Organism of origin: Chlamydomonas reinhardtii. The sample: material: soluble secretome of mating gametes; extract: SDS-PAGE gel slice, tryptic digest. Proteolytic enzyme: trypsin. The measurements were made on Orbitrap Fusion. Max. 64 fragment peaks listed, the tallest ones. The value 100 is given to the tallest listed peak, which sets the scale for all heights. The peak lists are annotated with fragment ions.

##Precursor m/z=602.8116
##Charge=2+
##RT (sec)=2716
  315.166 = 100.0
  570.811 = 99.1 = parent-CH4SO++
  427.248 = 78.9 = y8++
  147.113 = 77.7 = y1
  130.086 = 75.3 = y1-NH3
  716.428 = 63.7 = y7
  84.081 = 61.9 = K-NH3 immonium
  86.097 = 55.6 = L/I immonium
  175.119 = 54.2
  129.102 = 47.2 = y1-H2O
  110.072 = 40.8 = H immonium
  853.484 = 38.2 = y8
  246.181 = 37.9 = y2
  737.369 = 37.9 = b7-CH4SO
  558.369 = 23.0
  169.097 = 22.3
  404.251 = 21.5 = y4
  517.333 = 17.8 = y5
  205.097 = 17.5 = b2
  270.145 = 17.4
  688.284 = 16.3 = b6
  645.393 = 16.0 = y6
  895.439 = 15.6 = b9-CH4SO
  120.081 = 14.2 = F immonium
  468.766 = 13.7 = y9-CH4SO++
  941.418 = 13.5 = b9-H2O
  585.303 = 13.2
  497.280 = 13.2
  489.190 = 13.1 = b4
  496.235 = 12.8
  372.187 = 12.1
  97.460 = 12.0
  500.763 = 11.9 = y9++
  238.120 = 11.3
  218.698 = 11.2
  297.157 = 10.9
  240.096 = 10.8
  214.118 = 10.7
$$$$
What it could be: {"FGM[Oxidation]HAQIGTVK": 0.99}
Chemical formula: C53H85N15O15S
Calculated monoisotopic mass: 1203.6070 Da
Precursor mass error: +1.3 ppm
Bonds covered: 8 of 10
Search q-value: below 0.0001
Order not shown by the fragments: F1-G2, G8-T9